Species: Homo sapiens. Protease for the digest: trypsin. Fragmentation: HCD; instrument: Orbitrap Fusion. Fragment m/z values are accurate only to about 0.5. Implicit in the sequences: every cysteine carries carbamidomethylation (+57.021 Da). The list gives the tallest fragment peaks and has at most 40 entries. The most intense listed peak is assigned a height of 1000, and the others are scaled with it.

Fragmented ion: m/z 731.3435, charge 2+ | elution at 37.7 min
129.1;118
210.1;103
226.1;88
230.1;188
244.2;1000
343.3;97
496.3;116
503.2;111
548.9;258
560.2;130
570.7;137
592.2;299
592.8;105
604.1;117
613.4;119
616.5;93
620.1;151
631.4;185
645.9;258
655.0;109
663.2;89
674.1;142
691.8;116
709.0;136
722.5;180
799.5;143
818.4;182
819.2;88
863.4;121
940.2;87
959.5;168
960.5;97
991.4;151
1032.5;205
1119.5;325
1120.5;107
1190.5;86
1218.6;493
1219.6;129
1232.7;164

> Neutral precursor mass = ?
It comes to 1460.672 Da, via (m/z − 1.00728) × 2.

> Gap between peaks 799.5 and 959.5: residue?
The two peaks differ by 160.0; this matches cysteine (C) with carbamidomethylation, residue mass 160.0.

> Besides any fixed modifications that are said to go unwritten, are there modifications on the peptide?
No modification to report.

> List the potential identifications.
DYSHCSLQQVPK (confidence 99%)

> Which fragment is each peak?
m/z 244.2: y2
m/z 343.3: y3
m/z 799.5: y7
m/z 959.5: y8
m/z 548.9: y9++
m/z 674.1: y11++
m/z 503.2: b4
m/z 663.2: b5
m/z 863.4: b7
m/z 991.4: b8
m/z 496.3: b8++
m/z 1119.5: b9
m/z 1218.6: b10
m/z 129.1: y1-H2O
m/z 722.5: precursor-H2O++
m/z 960.5: y8 isotope
m/z 1120.5: b9 isotope
m/z 1219.6: b10 isotope

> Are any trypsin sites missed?
No, none.

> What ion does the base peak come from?
m/z 244.2 is assigned as y2, that is, the last 2 residues (PK), charge 1+.

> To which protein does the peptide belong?
Leucine-rich repeat-containing protein 7 (LRRC7, Q96NW7), residues 28 to 39.

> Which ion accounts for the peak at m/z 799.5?
The peak at m/z 799.5 is the ion y7, which here means the last 7 residues (SLQQVPK), charge 1+.